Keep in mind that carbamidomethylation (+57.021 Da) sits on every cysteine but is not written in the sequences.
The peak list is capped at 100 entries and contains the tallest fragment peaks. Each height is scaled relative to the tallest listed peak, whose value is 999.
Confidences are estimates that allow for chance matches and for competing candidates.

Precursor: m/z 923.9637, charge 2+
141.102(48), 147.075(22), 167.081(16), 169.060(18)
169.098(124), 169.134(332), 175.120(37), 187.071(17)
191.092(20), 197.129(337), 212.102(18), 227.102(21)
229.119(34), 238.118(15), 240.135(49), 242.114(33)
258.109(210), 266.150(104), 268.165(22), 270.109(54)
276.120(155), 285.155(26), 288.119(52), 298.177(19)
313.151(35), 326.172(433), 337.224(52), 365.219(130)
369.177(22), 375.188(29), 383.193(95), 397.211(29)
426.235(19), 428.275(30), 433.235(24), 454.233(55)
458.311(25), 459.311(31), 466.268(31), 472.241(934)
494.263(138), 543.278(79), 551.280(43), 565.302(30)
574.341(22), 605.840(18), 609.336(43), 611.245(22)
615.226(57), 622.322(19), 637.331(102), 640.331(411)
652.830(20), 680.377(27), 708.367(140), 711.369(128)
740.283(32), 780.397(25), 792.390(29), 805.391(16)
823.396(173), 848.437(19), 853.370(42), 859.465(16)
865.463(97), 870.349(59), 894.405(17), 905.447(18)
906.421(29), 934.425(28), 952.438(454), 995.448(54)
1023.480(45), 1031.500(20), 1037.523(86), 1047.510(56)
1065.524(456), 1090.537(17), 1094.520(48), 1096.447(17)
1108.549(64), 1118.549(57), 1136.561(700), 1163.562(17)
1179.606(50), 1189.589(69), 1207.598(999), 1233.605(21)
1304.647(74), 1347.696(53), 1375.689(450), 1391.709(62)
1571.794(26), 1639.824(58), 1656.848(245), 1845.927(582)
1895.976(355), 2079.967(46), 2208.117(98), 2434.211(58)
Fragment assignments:
- y2 +GA, 147.075
- y3 +E, 276.120
- y4 +V, 375.188
- y5 +P, 472.241
- y6 +A, 543.278
- y7 +P, 640.331
- y8 +A, 711.369
- b6, 637.331
- b7 +A, 708.367
- b8 +D, 823.396
- b9 +E, 952.438
- b10 +I, 1065.524
- b11 +A, 1136.561
- b12 +A, 1207.598
- b13 +P, 1304.647
- b13^2+, 652.830
- b14 +A, 1375.689
- y3-H2O, 258.109
- y5-H2O, 454.233
- y7-H2O, 622.322
- b8-H2O, 805.391
- b9-H2O, 934.425
- b10-H2O, 1047.510
- b11-H2O, 1118.549
- b12-H2O, 1189.589
- a6, 609.336
- a7, 680.377
- a10, 1037.523
- a12, 1179.606
- a14, 1347.696
- int(AP-CO), 141.102
- int(GE-H2O), 169.060
- int(AP), 169.098
- int(PV-CO), 169.134
- int(GE), 187.071
- int(PV), 197.129
- int(VE), 229.119
- int(AAP), 240.135
- int(PAP), 266.150
- int(APV), 268.165
- int(TGE-H2O), 270.109
- int(TGE), 288.119
- int(PVE), 326.172
- int(PAPV), 365.219
- int(PVEG), 383.193
- int(APVE), 397.211
- int(PAPVE), 494.263
- int(PAPVEG), 551.280
Peptide call: LVTGEHADEIAAPAPVEGA
Confidence: 99%
Precursor mass error: +1.1 ppm
Share of listed intensity explained: 74%
From protein: Phosphate-specific transport system accessory protein PhoU (SRIMR7_16395, A0ABY3Z0C0)
Residues: 207-225
Cleavage: one end was not made by the enzyme
Order not fixed by the main ion series: L1-H6, G18-A19

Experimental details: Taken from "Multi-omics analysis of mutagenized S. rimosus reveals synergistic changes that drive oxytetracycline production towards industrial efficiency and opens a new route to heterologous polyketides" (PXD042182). In terms of species, the sample is from Streptomyces rimosus subsp. rimosus. Recorded for this sample: material: cells. The digesting enzyme was trypsin. Instrument: Q Exactive HF. These are deconvoluted peaks, so an ion of higher charge, the precursor included, can appear at its 1+ m/z.